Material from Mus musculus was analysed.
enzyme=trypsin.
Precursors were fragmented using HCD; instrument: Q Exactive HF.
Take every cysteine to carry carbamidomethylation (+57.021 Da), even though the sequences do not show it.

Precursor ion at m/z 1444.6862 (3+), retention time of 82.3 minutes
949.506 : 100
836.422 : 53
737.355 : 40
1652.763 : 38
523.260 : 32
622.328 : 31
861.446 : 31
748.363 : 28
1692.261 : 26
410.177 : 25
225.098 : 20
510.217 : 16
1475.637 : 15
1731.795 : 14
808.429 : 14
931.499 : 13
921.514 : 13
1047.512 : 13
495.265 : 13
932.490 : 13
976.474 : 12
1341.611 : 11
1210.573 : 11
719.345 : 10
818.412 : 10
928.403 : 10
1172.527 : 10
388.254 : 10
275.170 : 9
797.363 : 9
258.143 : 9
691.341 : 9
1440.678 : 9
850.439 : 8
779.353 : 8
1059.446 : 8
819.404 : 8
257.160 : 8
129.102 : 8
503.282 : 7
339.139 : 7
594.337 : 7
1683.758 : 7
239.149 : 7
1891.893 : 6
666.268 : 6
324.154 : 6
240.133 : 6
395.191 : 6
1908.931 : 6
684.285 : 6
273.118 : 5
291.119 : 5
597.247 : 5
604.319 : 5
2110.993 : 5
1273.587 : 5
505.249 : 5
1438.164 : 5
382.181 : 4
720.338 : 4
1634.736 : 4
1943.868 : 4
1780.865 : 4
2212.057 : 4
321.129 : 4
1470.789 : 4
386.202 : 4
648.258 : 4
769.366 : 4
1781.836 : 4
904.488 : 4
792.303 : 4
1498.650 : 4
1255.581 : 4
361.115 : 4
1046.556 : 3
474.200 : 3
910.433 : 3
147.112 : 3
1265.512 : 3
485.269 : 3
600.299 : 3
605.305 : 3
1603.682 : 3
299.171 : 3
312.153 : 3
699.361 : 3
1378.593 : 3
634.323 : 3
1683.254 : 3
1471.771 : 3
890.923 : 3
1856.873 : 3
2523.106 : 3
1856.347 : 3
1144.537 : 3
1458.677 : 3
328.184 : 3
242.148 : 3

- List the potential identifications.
  HSNALVDVLPPEADSSIMMLTSDQKPDVMYADIGGMDIQK
Assignment confidence: very strong, 99%

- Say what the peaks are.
  y1 147.112, y2 275.170, y3 388.254, y4 503.282, y5 634.323, y6 691.341, y7 748.363, y8 861.446, y9 976.474, y10 1047.512, y11 1210.573, y12 1341.611, y13 1440.678, y15 1652.763, y16 1780.865, y16^2+ 890.923, y31^2+ 1692.261, b2 225.098, b3 339.139, b4 410.177, b5 523.260, b6 622.328, b7 737.355, b8 836.422, b9 949.506, b10 1046.556, y1-H2O 129.102, y2-H2O 257.160, y2-NH3 258.143, y4-H2O 485.269, y15-H2O 1634.736, y17-NH3 1891.893, y31-H2O^2+ 1683.254, y31-NH3^2+ 1683.758, b3-H2O 321.129, b5-H2O 505.249, b6-H2O 604.319, b6-NH3 605.305, b7-H2O 719.345, b8-H2O 818.412, b8-NH3 819.404, b9-H2O 931.499, b27-NH3^2+ 1438.164, a4 382.181, a5 495.265, a6 594.337, a8 808.429, a9 921.514, IQ internal 242.148, SNA internal 273.118, NAL internal 299.171, PDV internal 312.153, PPE internal 324.154, LVD internal 328.184, GGMD internal 361.115, SNAL internal 386.202, PPEA internal 395.191, PPEAD internal 510.217, PPEADS internal 597.247

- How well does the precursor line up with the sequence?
  Against the calculated m/z of 1444.6896, the error is -2.4 ppm.